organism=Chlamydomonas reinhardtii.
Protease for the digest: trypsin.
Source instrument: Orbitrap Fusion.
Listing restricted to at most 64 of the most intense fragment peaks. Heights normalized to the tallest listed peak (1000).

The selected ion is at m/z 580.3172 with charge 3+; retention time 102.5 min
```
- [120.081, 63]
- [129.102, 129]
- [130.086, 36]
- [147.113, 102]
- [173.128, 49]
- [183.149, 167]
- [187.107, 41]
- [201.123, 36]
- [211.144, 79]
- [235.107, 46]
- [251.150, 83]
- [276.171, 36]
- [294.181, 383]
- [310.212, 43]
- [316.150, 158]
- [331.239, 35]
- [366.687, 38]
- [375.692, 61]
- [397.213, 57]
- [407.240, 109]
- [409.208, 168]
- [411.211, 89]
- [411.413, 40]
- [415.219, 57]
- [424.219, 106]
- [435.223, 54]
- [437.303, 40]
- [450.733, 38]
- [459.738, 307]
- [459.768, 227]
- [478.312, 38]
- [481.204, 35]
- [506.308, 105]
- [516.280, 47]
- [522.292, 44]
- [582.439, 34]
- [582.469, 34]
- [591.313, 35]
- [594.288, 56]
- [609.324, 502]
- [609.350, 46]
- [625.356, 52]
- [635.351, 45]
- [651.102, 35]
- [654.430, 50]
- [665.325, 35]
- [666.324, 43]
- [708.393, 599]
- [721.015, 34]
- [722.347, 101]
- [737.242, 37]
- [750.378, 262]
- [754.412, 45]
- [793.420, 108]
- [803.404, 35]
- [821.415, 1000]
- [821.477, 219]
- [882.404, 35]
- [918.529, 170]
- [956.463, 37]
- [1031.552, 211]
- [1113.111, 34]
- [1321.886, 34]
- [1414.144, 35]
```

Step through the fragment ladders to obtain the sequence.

The precursor m/z of 580.3172 at charge 3+ translates to a neutral mass of 1737.930 Da.

Series: y; read from: C-terminus; start: water plus a proton (19.018):
y1 147.113: +128.095 = K
y2 294.181: +147.068 = F
y3 409.208: +115.027 = D
y4 522.292: +113.084 = L/I
y5 609.324: +87.032 = S
y6 708.393: +99.069 = V
y7 821.477: +113.084 = L/I
y8 918.529: +97.052 = P
MH+ exceeds the last y ion by 820.41, corresponding to an unresolved gap

b series (read from the N-terminus; start 1.007, a proton):
b(n) 407.240: +406.233 = an unresolved gap
b(n) 506.308: +99.068 = V
b(n) 635.351: +129.043 = E
b(n) 750.378: +115.027 = D
b(n) 821.415: +71.037 = A
b(n) 1031.552: +210.137 = a mass that would fit L/I + P

These singly charged ions give only part of the sequence: <gap 406.233>VEDAPLVSLDFK. Mass does not tell L from I, so L stands for either.

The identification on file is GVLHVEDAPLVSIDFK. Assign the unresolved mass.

The gap of 406.233 is GVLH, calculated 406.233.
Total: 1737.930 Da calculated, 1737.930 Da from the precursor.

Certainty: very high
Fragment ions: 120.081 is Imm-F | 129.102 is a2 | 130.086 is y1-NH3 | 147.113 is y1 | 173.128 is int. SI-CO | 183.149 is int. PL-CO | 187.107 is int. VS | 201.123 is int. SI | 211.144 is int. PL | 251.150 is int. LH | 276.171 is y2-H2O | 294.181 is y2 | 310.212 is int. PLV | 316.150 is int. SID | 366.687 is b7-H2O²⁺ | 375.692 is b7²⁺ | 407.240 is b4 | 409.208 is y3 | 411.211 is b8²⁺ | 415.219 is int. VSID | 450.733 is b9-H2O²⁺ | 459.738 is b9²⁺ | 459.768 is y8²⁺ | 478.312 is a5 | 481.204 is int. HVED | 506.308 is b5 | 516.280 is b10²⁺ | 522.292 is y4 | 591.313 is y5-H2O | 609.324 is y5 | 625.356 is int. PLVSID | 635.351 is b6 | 708.393 is y6 | 750.378 is b7 | 793.420 is a8 | 803.404 is b8-H2O | 821.415 is b8 | 821.477 is y7 | 918.529 is y8 | 1031.552 is b10